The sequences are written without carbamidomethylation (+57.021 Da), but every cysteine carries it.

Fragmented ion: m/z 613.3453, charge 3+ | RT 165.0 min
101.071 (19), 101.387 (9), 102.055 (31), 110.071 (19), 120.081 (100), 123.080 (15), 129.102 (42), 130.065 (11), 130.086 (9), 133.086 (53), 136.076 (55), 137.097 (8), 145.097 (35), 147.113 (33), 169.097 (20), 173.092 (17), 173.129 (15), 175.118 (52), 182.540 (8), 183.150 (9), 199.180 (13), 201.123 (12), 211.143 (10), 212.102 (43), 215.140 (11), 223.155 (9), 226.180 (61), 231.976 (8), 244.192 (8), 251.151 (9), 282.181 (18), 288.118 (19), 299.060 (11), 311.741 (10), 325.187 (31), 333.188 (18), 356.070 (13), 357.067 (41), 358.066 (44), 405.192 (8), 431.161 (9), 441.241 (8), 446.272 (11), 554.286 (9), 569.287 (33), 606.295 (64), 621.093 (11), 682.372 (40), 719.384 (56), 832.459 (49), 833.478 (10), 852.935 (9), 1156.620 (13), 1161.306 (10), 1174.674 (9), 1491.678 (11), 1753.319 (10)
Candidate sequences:
* TADPAILPNILICLASR | secure
Modified residues: only the fixed ones
Bonds covered: 10 of 16
Protein match: Schlafen family member 13 (SLFN13, Q68D06)
Location: 872-888
Fragment matches: 145.097 (a2), 173.092 (b2), 175.118 (y1), 282.181 (int PAI), 288.118 (b3), 325.187 (int LPN), 333.188 (y3), 446.272 (y4), 569.287 (b6), 606.295 (y5), 682.372 (b7), 719.384 (y6), 832.459 (y7), 833.478 (y15^2+)

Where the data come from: organism=Homo sapiens. The protease used was trypsin. Acquired with HCD fragmentation.